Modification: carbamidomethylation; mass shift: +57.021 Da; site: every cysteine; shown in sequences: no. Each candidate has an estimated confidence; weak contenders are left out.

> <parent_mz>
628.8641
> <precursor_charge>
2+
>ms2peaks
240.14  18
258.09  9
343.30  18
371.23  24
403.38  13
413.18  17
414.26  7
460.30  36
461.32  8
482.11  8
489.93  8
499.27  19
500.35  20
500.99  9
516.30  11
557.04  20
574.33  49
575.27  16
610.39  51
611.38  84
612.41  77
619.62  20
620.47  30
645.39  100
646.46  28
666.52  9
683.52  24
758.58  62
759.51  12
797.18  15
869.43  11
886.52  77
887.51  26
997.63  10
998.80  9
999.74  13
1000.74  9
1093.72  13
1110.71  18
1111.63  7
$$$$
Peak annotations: b3-H2O+ = 240.14, b3+ = 258.09, a4+ = 343.30, b4+ = 371.23, y3+ = 403.38, y4+ = 460.30, y4+ isotope = 461.32, b5-NH3+ = 482.11, b5+ = 499.27, y9++ = 500.35, y10++ = 557.04, y5+ = 574.33, y5+ isotope = 575.27, y6+ = 645.39, y6+ isotope = 646.46, b7+ = 683.52, y7+ = 758.58, y7+ isotope = 759.51, y8-NH3+ = 869.43, y8+ = 886.52, y8+ isotope = 887.51, b10+ = 997.63, y9+ = 999.74, y9+ isotope = 1000.74, b11+ = 1110.71, b11+ isotope = 1111.63
Candidate sequences: {"GSIIQLANGE(+14.02)LK": "90%"}
Modifications: methylation on E10
Elemental formula: C55H97N15O18
Calculated monoisotopic mass: 1255.7136 Da
Intensity explained: 64%
Backbone bonds with an ion: 10 of 11
From protein: Ataxin-1 (ATXN1, P54253)
Residues: 577-588
Protein's organism: Homo sapiens
Observed mass: 1255.714 Da
Residues the ladder does not order: G1-S2

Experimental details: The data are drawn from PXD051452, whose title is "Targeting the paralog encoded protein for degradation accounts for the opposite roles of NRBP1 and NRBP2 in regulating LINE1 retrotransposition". This sample is of Homo sapiens origin. The sample was digested using trypsin. The fragment scans are low resolution (about ±0.5 m/z).